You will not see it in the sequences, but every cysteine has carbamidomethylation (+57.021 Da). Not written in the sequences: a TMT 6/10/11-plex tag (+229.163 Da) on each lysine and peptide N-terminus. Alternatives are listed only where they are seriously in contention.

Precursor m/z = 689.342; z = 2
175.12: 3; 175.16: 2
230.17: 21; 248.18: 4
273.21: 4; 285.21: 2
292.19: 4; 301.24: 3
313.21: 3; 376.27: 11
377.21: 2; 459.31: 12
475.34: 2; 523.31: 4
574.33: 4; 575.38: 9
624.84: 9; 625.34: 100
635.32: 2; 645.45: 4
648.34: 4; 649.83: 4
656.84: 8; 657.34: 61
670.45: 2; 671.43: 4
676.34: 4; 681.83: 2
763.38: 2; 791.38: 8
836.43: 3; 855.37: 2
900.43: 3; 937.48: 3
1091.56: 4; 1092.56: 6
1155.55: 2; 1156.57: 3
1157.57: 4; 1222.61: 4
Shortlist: {"M[+15.9949]TFDDM[+15.9949]K": "90%"}
PTMs: oxidation on M1 and oxidation on M6
Share of listed intensity explained: 39%
Fragment matches:
175.12: 3 (none); 175.16: 2 (none)
230.17: 21 (tag ion); 248.18: 4 (none)
273.21: 4 (none); 285.21: 2 (none)
292.19: 4 (none); 301.24: 3 (none)
313.21: 3 (none); 376.27: 11 (y1)
377.21: 2 (b1); 459.31: 12 (y2-CH4SO)
475.34: 2 (none); 523.31: 4 (y2)
574.33: 4 (none); 575.38: 9 (none)
624.84: 9 (none); 625.34: 100 (none)
635.32: 2 (none); 645.45: 4 (none)
648.34: 4 (none); 649.83: 4 (none)
656.84: 8 (none); 657.34: 61 (precursor-CH4SO^2)
670.45: 2 (none); 671.43: 4 (none)
676.34: 4 (b4-CH4SO); 681.83: 2 (none)
763.38: 2 (none); 791.38: 8 (b5-CH4SO)
836.43: 3 (y5-CH4SO); 855.37: 2 (b5)
900.43: 3 (y5); 937.48: 3 (y6-CH4SO)
1091.56: 4 (none); 1092.56: 6 (none)
1155.55: 2 (none); 1156.57: 3 (none)
1157.57: 4 (none); 1222.61: 4 (none)

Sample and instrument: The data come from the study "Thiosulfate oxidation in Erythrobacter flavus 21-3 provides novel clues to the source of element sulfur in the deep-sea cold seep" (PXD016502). The sample analysed here came from Qipengyuania flava. Cells lysed in 8 M urea with sonication, reduced, alkylated and digested with trypsin; TMT labelled; high-pH reversed-phase fractionation into 18 fractions; nanoLC-MS/MS on a Q Exactive Plus with an EASY-nLC 1000. Protease: trypsin. Instrument: Q Exactive Plus (fragmentation by HCD).